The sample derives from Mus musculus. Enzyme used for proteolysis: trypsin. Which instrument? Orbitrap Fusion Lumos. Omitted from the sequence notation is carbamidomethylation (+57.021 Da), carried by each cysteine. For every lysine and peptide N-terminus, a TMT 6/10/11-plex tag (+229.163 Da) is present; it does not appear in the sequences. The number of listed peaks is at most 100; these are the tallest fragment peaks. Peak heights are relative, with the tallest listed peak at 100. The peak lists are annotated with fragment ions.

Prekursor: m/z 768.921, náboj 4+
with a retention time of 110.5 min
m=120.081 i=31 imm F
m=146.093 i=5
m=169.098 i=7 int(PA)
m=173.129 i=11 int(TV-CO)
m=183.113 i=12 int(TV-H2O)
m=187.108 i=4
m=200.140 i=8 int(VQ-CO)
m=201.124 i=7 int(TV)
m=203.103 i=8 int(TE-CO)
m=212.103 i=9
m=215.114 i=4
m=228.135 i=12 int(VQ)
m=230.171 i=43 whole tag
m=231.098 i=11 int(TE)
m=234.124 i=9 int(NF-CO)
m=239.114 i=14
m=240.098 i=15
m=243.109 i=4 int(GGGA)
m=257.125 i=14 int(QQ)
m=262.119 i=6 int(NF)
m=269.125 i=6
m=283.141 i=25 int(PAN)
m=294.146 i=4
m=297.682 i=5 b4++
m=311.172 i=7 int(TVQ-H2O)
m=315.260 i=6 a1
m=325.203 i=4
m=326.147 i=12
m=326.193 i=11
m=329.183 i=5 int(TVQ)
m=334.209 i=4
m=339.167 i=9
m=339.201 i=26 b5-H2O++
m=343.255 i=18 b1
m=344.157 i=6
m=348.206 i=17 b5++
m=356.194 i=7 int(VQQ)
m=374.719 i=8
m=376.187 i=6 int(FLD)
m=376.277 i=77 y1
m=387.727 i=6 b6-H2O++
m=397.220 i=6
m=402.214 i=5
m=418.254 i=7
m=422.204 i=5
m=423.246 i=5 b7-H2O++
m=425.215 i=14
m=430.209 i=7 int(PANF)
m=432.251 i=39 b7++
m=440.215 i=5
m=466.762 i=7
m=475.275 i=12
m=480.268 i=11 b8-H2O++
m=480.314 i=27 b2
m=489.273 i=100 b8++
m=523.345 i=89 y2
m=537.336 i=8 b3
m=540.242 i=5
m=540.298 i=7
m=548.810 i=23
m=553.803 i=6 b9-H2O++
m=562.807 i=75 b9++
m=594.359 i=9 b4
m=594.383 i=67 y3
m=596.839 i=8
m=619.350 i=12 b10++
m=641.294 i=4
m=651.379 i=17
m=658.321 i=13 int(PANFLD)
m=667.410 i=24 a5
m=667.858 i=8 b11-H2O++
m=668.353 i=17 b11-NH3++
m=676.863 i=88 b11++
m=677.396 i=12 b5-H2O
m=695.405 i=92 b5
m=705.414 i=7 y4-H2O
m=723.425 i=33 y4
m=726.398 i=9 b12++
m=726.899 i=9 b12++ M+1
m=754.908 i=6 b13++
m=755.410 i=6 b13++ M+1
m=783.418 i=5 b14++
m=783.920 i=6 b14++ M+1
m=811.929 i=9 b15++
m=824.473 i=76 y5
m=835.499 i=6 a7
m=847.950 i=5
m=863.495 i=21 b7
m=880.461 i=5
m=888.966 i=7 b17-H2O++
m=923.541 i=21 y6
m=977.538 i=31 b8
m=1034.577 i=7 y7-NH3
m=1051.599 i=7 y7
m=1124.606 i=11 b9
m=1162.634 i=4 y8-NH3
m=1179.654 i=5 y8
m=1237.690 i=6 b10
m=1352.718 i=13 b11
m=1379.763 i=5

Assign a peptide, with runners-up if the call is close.
LHGGTPANFLDVGGGATVQQVTEAFK, probability 99%

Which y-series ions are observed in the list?
y1, y2, y3, y4, y5, y6, y7 and y8.